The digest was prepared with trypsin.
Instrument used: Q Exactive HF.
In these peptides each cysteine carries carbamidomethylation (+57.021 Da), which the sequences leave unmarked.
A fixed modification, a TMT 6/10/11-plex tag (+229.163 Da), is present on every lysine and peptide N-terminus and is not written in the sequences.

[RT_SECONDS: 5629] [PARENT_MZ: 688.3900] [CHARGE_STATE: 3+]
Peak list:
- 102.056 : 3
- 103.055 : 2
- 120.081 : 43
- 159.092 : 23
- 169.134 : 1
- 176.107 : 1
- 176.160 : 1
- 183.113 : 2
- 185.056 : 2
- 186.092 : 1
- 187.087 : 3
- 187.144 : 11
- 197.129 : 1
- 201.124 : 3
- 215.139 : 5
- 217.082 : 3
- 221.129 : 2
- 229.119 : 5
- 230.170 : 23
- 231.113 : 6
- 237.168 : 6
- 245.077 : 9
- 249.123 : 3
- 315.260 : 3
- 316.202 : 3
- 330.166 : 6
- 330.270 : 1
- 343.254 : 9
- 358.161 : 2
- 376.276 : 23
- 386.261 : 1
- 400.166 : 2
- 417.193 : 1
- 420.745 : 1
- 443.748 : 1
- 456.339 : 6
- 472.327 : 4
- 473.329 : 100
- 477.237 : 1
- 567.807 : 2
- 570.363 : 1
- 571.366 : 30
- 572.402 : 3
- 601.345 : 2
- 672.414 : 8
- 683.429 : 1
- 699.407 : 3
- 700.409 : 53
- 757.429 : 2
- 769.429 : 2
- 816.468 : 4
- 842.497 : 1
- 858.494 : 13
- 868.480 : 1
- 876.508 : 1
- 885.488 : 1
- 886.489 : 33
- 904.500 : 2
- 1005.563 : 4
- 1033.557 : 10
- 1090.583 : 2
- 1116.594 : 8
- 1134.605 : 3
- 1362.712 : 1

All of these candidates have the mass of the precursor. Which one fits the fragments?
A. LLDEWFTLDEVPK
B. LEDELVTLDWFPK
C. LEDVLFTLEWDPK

Result: A, LLDEWFTLDEVPK.

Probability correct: 0.99
Fragment annotation: E immonium at 102.06, F immonium at 120.08, W immonium at 159.09, internal VP-CO at 169.13, internal TL-CO at 187.14, internal VP at 197.13, internal LD-CO at 201.12, internal TL at 215.14, internal DE-CO at 217.08, internal FT-CO at 221.13, internal LD at 229.12, intact tag at 230.17, internal FT-H2O at 231.11, y2++ at 237.17, internal DE at 245.08, internal FT at 249.12, a1 at 315.26, internal TLD at 330.17, b1 at 343.25, internal LDE at 358.16, y1 at 376.28, b2 at 456.34, y2 at 473.33, internal FTLD at 477.24, b3 at 571.37, y3 at 572.40, a4 at 672.41, y4-H2O at 683.43, b4 at 700.41, y5 at 816.47, a5 at 858.49, b5-H2O at 868.48, b5 at 886.49, a6 at 1005.56, b6 at 1033.56, b7-H2O at 1116.59, b7 at 1134.61, b9 at 1362.71